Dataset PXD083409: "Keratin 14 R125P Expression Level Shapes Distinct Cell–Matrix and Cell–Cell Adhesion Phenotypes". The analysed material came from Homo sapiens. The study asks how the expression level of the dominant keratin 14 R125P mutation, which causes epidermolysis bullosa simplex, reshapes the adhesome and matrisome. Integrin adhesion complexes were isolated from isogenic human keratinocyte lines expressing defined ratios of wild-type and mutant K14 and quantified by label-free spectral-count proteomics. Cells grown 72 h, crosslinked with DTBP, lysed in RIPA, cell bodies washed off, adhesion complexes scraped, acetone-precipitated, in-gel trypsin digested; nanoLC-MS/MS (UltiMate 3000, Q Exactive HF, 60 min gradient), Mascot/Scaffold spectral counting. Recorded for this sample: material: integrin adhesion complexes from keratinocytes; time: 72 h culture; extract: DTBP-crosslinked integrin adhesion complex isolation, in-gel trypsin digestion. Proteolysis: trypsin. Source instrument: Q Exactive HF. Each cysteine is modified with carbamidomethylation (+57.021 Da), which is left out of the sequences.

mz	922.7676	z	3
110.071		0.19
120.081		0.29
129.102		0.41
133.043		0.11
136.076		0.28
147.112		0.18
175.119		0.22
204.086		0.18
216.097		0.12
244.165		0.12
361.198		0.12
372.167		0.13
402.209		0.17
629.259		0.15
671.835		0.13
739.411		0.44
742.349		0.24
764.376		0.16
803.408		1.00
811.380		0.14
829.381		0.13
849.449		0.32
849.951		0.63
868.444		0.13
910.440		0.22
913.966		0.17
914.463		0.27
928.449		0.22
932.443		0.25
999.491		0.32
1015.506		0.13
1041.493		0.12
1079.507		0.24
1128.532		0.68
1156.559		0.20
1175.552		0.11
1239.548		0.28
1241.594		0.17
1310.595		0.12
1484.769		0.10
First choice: AYHEQLSVAEITNACFEPANQM(ox)VK, 99%
Mods: oxidation on M22
Elemental formula: C119H184N32O40S2
Matched intensity: 72%
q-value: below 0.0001
Residues the ladder does not order: A1-H3, E4-Q5, P18-V23
Fragment ions:
m/z 147.112: y1
m/z 803.408: y7
m/z 402.209: y7^2
m/z 932.443: y8
m/z 1079.507: y9
m/z 1239.548: y10
m/z 1310.595: y11
m/z 372.167: b3
m/z 629.259: b5
m/z 742.349: b6
m/z 829.381: b7
m/z 928.449: b8
m/z 999.491: b9
m/z 1128.532: b10
m/z 1241.594: b11
m/z 671.835: b12^2
m/z 764.376: b14^2
m/z 129.102: y1-H2O
m/z 739.411: y7-CH4SO
m/z 1175.552: y10-CH4SO
m/z 811.380: b7-H2O
m/z 910.440: b8-H2O
m/z 216.097: TN internal
m/z 110.071: immonium H
m/z 120.081: immonium F
m/z 133.043: immonium C(cam)
m/z 136.076: immonium Y